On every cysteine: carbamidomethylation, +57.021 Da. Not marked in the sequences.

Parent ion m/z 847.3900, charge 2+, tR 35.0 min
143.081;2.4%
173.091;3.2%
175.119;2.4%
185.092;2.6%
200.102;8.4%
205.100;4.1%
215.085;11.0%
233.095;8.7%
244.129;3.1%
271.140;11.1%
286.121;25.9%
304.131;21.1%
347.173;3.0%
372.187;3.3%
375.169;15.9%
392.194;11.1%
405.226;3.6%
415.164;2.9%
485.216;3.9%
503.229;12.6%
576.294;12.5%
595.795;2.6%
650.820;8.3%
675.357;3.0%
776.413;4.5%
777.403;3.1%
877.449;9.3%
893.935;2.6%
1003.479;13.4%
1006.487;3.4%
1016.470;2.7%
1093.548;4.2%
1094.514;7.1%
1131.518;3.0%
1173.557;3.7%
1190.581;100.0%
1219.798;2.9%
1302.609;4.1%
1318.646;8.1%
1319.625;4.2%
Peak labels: y1 175.12 | y3 405.23 | y5 576.29 | y6 675.36 | y7 776.41 | y8 877.45 | y9 1006.49 | y10 1093.55 | y11 1190.58 | y11++ 595.80 | y12 1318.65 | b2 233.10 | b3 304.13 | b4 375.17 | b5 503.23 | y11-NH3 1173.56 | y12-H2O++ 650.82 | b2-H2O 215.09 | b3-H2O 286.12 | b5-H2O 485.22 | a2 205.10 | a4 347.17 | AA internal 143.08 | TA internal 173.09 | PS internal 185.09 | AQ internal 200.10 | TAA internal 244.13 | AAQ internal 271.14 | TAAQ internal 372.19
Call: MTAAQPSETTVGNMVR with an M+1 precursor
Est. probability: 85%
Close rivals: none close
Molecular formula: C68H117N21O25S2 | Share of listed intensity explained: 84% | Bond coverage: 12 of 15 | Protein match: Translation initiation factor eIF2B subunit beta (EIF2B2, P49770) | Protein positions: 68-83 | Organism: Homo sapiens | Order not fixed by the main ion series: M1-T2, G12-N13, M14-V15

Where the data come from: Organism: Homo sapiens. Proteins were subjected to digestion with trypsin. The method of fragmentation was HCD.